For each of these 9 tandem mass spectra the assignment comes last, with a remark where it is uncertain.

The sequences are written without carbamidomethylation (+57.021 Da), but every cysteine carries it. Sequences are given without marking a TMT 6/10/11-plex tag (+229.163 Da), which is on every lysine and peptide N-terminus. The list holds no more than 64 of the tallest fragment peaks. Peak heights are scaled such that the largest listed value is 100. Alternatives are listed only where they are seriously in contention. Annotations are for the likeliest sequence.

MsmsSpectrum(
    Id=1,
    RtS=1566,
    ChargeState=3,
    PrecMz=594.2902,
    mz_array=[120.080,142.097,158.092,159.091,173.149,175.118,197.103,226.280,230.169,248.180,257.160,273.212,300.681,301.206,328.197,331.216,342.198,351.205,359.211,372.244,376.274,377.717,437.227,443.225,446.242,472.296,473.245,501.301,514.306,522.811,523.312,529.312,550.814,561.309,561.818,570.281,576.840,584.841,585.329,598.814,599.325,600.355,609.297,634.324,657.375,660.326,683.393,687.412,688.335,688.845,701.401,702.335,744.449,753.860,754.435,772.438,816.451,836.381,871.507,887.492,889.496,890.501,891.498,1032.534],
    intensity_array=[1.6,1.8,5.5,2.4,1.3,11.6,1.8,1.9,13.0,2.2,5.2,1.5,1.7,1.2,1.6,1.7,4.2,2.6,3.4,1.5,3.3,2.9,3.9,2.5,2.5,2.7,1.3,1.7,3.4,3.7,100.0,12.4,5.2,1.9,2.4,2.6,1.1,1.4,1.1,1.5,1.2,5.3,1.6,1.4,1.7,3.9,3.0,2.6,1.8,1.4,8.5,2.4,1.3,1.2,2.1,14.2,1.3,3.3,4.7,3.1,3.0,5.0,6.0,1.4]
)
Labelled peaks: nothing assigned
Proposed sequence: no reliable match

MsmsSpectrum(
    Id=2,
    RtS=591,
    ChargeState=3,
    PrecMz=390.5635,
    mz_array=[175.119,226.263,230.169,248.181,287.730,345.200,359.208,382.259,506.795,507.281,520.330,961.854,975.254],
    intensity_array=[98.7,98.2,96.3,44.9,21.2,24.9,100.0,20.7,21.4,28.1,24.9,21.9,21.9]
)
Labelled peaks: nothing assigned
Proposed sequence: unknown

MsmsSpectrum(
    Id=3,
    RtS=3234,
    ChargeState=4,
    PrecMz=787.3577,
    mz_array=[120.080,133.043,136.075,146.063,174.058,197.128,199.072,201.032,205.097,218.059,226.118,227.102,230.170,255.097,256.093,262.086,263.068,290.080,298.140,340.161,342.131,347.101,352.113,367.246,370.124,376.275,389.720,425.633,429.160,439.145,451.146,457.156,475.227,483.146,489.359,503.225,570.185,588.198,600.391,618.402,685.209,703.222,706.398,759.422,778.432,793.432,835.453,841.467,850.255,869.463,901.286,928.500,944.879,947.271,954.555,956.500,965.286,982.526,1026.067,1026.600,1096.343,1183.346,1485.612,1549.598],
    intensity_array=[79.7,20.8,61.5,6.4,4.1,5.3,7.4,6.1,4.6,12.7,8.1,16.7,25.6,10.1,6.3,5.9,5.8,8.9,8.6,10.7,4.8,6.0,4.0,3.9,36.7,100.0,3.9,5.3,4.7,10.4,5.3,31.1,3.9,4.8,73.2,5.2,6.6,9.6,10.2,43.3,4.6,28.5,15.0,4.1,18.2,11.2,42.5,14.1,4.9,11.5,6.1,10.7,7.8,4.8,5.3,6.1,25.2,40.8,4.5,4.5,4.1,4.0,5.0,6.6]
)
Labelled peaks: nothing assigned
Proposed sequence: unassigned

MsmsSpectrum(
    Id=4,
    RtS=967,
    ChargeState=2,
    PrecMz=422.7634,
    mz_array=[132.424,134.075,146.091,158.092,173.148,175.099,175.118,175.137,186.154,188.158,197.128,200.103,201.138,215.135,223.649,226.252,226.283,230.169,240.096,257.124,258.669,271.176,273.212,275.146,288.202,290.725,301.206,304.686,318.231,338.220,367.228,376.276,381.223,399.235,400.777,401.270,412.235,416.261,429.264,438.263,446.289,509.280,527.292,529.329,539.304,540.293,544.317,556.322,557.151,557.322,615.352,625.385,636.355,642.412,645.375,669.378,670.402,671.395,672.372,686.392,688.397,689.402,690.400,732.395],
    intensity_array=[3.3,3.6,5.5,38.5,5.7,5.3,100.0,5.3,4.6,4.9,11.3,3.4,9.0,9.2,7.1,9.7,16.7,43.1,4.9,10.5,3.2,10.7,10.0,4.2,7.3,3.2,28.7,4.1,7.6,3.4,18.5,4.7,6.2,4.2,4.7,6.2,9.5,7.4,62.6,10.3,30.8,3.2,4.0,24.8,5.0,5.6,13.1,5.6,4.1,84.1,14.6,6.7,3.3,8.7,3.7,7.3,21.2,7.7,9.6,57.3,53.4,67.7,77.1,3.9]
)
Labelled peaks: nothing assigned
Proposed sequence: no confident match

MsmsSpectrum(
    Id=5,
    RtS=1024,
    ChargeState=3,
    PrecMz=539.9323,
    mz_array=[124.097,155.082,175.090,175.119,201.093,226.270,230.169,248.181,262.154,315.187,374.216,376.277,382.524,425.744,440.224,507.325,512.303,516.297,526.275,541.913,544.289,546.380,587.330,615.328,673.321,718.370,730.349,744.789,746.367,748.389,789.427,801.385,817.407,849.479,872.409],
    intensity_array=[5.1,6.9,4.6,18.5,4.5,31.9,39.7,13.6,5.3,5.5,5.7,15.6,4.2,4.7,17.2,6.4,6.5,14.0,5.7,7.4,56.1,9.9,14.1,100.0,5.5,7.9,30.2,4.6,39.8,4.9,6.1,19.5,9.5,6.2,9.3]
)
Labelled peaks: nothing assigned
Proposed sequence: unassigned

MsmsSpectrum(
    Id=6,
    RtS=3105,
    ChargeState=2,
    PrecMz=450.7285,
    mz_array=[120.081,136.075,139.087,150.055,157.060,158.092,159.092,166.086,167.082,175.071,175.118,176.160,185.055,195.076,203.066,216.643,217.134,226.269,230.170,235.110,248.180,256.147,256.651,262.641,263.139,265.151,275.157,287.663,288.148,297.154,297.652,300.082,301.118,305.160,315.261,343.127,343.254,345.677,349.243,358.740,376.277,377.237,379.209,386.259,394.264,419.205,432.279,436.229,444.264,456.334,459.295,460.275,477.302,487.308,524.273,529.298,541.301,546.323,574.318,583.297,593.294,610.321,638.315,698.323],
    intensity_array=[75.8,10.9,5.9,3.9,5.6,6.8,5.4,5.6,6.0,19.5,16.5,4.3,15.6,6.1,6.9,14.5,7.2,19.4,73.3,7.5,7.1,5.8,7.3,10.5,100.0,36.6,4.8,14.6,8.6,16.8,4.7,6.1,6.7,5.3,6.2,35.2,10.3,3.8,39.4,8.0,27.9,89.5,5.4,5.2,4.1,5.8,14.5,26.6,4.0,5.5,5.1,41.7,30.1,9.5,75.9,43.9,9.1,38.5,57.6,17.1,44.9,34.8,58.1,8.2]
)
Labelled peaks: nothing assigned
Proposed sequence: unidentified

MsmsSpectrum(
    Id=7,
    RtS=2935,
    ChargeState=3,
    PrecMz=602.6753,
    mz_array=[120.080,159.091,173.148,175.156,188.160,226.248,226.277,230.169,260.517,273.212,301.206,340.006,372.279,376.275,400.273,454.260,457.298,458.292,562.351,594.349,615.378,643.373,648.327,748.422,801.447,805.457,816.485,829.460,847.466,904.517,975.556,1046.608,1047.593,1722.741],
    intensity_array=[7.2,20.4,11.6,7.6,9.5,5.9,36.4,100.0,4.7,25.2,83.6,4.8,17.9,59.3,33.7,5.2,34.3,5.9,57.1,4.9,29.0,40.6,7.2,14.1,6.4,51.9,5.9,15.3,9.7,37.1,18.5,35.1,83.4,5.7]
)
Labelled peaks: nothing assigned
Proposed sequence: no confident match

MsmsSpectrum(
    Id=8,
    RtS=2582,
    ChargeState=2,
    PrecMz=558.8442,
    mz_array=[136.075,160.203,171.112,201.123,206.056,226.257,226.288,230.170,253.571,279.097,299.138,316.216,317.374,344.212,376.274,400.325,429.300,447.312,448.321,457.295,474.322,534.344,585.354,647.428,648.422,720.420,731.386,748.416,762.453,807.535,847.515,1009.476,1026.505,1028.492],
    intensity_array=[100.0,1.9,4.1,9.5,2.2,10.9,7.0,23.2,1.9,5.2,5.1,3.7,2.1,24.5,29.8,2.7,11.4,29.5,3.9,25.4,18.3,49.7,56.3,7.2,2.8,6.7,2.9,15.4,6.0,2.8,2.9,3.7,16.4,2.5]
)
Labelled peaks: nothing assigned
Proposed sequence: unidentified

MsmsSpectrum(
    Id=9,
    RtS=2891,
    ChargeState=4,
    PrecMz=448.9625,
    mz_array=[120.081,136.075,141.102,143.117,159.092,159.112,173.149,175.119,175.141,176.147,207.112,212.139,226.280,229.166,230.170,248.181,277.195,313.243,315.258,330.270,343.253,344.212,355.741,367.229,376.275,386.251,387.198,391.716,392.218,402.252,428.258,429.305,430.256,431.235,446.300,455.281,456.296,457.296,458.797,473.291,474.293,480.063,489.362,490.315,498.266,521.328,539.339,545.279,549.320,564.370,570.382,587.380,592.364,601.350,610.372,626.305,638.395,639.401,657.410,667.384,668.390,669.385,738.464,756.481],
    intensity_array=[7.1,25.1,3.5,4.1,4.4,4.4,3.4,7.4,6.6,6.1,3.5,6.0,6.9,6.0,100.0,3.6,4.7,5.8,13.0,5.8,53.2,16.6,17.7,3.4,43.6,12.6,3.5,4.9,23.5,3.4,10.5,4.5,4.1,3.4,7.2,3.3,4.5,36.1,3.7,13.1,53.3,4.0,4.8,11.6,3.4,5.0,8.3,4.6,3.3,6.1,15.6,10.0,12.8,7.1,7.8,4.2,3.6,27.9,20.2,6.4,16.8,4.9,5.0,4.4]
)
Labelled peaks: nothing assigned
Proposed sequence: not identified

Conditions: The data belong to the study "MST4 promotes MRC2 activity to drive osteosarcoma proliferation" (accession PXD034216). Source organism: Homo sapiens. Digestion of the proteins employed trypsin. Setup: Orbitrap Fusion, HCD.